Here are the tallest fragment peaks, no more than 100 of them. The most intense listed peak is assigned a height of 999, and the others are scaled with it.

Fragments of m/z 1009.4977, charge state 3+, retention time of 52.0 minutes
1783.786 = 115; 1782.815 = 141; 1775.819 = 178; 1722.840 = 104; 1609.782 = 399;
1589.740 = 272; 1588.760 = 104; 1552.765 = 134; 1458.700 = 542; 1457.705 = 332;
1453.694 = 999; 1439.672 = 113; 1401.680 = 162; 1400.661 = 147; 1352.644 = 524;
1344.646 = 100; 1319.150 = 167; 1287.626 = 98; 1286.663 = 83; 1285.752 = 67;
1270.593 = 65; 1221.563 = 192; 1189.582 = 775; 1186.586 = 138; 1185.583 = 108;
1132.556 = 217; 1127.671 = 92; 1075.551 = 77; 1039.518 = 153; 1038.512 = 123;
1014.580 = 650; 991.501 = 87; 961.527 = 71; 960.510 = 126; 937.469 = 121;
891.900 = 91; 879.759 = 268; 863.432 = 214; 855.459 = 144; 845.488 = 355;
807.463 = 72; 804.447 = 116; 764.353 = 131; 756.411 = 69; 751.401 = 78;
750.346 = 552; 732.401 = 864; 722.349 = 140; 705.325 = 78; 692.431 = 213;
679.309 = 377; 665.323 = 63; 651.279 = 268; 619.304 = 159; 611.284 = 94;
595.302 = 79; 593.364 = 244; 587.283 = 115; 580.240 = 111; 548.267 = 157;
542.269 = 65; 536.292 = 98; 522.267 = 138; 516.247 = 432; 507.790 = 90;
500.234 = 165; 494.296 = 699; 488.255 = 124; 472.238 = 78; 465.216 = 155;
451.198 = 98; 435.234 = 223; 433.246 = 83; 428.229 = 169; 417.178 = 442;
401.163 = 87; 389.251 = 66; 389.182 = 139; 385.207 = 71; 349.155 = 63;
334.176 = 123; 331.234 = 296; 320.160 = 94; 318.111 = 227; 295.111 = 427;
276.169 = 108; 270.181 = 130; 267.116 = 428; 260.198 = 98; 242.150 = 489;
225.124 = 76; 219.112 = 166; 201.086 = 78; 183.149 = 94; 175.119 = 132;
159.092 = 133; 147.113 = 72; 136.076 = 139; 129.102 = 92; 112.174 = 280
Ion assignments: 147.113 [y1 +K]; 804.447 [y8]; 1014.580 [y10 +PI]; 507.790 [y10(2+)]; 1127.671 [y11 +L]; 1285.752 [y13 +SA]; 201.086 [b2 +EA]; 401.163 [b4 +EA]; 500.234 [b5 +V]; 1221.563 [b11]; 611.284 [b11(2+)]; 1439.672 [b13 +FA]; 129.102 [y1-H2O]; 595.302 [b6-H2O]; 472.238 [a5]
Peptide call: EAEAVIPDHC[+57.0215]VFASNTSALPIGEIATVSK
Conf.: very likely, 90%
Lower-ranked matches: n/a
Modifications: carbamidomethylation on C10 | Chemical formula: C132H212N34O45S | Monoisotopic mass: 3025.5067 Da | Residues the ladder does not order: E1-A2, E3-A4, I6-V11, F12-A13, S14-T16, S17-A18, P20-I21, G22-S28
Probable second peptide in the scan: YMIGVTYGGDDIPLSPYR, charge 2, m/z 1008.99; its peaks: 175.119 [y1]; 295.111 [b2]; 435.234 [y3]; 465.216 [b4]; 522.267 [y4]; 732.401 [y6]; 845.488 [y7]; 960.510 [y8]; 1189.582 [y11]; 1352.644 [y12]; 1453.694 [y13]; 1552.765 [y14]; 1609.782 [y15]

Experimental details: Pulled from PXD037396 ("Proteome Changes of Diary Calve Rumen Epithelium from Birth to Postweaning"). Species sampled: Bos taurus. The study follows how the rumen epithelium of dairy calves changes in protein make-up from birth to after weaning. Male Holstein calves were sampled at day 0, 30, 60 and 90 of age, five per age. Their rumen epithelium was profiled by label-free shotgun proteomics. Conditions of this sample: strain: Holstein; material: rumen epithelium. Digestion protease: trypsin. Instrument = Q Exactive HF; fragmentation = HCD.